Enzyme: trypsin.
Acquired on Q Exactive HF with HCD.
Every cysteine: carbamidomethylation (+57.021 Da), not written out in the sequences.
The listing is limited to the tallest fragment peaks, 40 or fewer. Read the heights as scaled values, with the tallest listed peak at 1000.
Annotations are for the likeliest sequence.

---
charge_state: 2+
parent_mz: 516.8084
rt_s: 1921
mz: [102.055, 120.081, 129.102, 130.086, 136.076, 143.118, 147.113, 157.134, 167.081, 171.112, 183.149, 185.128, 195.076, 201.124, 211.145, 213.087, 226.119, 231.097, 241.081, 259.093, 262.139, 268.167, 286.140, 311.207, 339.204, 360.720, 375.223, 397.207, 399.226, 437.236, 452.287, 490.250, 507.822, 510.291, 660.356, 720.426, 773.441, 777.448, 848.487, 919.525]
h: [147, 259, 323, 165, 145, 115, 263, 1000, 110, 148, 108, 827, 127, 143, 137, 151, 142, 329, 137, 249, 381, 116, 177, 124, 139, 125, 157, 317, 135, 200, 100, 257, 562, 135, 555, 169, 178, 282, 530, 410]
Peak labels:
y1-H2O: 129.10
y1-NH3: 130.09
imm(Y): 136.08
y1: 147.11
a2: 157.13
int PL-CO: 183.15
b2: 185.13
int IS: 201.12
int PL: 211.15
int AGP: 226.12
int GPL: 268.17
int AGPL: 339.20
y6²⁺: 360.72
y3: 397.21
y4: 510.29
y6: 720.43
y7: 777.45
y8: 848.49
y9: 919.53
Suggested sequence: IAAGPLISYK, 99%
Formula: C49H81N11O13
Calculated mass: 1031.6015 Da
Precursor error: +0.7 ppm
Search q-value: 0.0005
Neutral mass: 1031.602 Da
Order not fixed by the main ion series: P5-L6, S8-Y9